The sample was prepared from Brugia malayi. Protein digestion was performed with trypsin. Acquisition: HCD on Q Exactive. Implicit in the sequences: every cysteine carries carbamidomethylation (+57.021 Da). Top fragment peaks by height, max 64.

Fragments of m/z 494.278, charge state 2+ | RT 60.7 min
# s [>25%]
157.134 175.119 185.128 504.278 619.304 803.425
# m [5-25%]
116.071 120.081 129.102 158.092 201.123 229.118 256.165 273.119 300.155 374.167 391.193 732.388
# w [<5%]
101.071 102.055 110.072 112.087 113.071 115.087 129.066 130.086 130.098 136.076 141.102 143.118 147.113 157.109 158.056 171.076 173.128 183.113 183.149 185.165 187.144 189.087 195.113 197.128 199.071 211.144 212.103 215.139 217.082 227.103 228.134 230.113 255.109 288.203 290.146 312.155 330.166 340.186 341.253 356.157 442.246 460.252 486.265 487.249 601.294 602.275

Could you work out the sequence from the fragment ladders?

The precursor m/z of 494.278 at charge 2+ translates to a neutral mass of 986.541 Da.

y series, read from the C-terminus, starting from water plus a proton (19.018):
y1 175.119: +156.101 = R
y2 290.146: +115.027 = D
y3 391.193: +101.047 = T
y4 504.278: +113.085 = L/I
y5 619.304: +115.026 = D
y6 732.388: +113.084 = L/I
y7 803.425: +71.037 = A
Taking the last y ion from MH+ leaves 184.12 = possibly A + L/I

b series, N-terminal residue first, counted from a proton (1.007):
b2 185.128: +184.121 = possibly A + L/I
b3 256.165: +71.037 = A

What the steps support is <184.121>ALDLTDR; they leave the rest open. Each L may be isoleucine.

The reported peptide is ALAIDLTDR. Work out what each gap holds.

184.121 = AL (calculated 184.121)
The peptide's calculated mass is 986.540 Da.

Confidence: 99%
Matched peaks: 112.087 (imm. R-NH3), 157.109 (y1-H2O), 157.134 (a2), 158.092 (y1-NH3), 175.119 (y1), 185.128 (b2), 187.144 (LT-CO internal), 189.087 (TD-CO internal), 197.128 (LT-H2O internal), 199.071 (TD-H2O internal), 201.123 (ID-CO internal), 215.139 (LT internal), 217.082 (TD internal), 229.118 (ID internal), 256.165 (b3), 273.119 (y2-NH3), 290.146 (y2), 300.155 (AID internal), 312.155 (DLT-H2O internal), 330.166 (DLT internal), 374.167 (y3-NH3), 391.193 (y3), 486.265 (y4-H2O), 487.249 (y4-NH3), 504.278 (y4), 601.294 (y5-H2O), 602.275 (y5-NH3), 619.304 (y5), 732.388 (y6), 803.425 (y7)